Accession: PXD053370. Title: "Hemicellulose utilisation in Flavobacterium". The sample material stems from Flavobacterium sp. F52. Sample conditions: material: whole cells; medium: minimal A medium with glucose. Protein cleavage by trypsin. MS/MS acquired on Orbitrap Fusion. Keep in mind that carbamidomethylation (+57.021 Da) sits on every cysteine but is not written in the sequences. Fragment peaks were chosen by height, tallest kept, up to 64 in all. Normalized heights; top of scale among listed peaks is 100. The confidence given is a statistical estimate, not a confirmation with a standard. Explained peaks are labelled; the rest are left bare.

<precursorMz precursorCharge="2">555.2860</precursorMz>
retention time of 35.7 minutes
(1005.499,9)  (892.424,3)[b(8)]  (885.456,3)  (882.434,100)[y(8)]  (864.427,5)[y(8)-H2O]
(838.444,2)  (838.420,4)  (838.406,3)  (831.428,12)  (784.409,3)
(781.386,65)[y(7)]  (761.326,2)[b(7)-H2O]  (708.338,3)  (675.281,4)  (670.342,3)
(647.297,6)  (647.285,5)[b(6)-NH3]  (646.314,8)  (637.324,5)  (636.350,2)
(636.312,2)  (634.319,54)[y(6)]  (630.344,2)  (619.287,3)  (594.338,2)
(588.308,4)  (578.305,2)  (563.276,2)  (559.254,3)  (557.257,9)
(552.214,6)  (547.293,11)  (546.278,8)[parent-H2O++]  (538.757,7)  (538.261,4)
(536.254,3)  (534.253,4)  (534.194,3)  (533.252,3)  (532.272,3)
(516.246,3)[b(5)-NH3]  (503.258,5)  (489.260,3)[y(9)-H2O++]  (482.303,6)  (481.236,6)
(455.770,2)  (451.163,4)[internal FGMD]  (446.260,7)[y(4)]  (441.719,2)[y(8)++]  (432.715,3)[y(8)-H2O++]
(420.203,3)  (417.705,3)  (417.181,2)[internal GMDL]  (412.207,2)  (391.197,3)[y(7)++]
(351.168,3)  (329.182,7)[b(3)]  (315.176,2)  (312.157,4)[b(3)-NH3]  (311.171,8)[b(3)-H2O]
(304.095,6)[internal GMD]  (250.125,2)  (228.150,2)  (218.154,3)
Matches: {"NLTFGMDLAK": "secure"}
Elemental formula: C49H80N12O15S
Mass error: -1.1 ppm
Explained intensity: 62%
Backbone bonds with an ion: 5 of 9
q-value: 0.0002
From protein: DNA-directed RNA polymerase subunit alpha (rpoA, A0ABY0LZM3)
Residues: 315-324
Measured neutral mass: 1108.557 Da
Residues whose order the peaks leave open: N1-L2, G5-M6, D7-L8, A9-K10